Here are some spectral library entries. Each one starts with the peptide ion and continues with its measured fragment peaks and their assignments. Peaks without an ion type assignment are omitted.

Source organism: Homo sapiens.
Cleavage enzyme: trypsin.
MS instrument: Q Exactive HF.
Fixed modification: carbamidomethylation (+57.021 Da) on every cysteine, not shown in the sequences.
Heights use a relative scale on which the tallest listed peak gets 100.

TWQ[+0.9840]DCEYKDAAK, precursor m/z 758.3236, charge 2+
```
129.102;42.2% "y1-H2O"
130.087;9.5% "y1-NH3"
136.076;7.0% "imm(Y)"
147.113;19.4% "y1"
159.092;5.0% "imm(W)"
218.150;15.1% "y2"
260.139;100.0% "a2"
288.135;67.0% "b2"
289.187;16.6% "y3"
404.212;6.3% "y4"
417.180;4.9% "b3"
532.306;9.0% "y5"
614.763;9.6% "y10 2+"
695.373;8.5% "y6"
707.794;4.9% "y11 2+"
824.414;6.2% "y7"
984.441;20.8% "y8"
1082.462;5.1% "y9-NH3"
1099.472;50.4% "y9"
1210.500;19.2% "y10-H2O"
1228.510;65.6% "y10"
```
Reliability: 0.99